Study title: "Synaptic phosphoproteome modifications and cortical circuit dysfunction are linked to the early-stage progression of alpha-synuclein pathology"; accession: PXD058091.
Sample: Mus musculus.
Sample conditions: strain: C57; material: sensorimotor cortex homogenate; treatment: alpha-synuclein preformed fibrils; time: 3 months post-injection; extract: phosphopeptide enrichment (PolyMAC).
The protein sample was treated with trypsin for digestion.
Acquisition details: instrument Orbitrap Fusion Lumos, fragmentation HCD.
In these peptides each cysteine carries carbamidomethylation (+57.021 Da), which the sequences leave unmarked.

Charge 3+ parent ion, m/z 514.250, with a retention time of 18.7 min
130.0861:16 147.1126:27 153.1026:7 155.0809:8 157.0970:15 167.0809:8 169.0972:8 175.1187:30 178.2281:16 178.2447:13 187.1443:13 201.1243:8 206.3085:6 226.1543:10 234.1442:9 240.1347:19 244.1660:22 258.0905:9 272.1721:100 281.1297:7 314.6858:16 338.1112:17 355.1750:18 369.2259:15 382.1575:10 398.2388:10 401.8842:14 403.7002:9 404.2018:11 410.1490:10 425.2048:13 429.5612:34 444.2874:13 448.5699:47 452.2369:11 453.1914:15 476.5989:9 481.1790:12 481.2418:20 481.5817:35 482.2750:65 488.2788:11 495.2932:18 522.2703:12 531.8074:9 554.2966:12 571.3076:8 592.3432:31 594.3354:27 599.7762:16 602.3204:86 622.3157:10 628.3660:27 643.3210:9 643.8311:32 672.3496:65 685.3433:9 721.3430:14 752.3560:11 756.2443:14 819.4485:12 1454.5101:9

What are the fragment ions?
y1 +K 147.11
y4 +PPG 398.24
y5 +P 495.29
y6 +P 592.34
y11^2+ 602.32
y11^3+ 401.88
y13^2+ +GT[Phospho] 721.34
b2 +VG 157.10
b3 +T[Phospho] 338.11
y1-NH3 130.09
y12-H3PO4^2+ 643.83
y13-H3PO4^2+ 672.35
b3-H3PO4 240.13
b6-H3PO4 594.34

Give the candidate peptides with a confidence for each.
VGT[Phospho]PTRPCPPPPGK
Confidence: 0.95
Alternatives: VGT[Phospho]PTRPCPPPGPK 0.05
The peaks leave doubt about the order of one residue pair.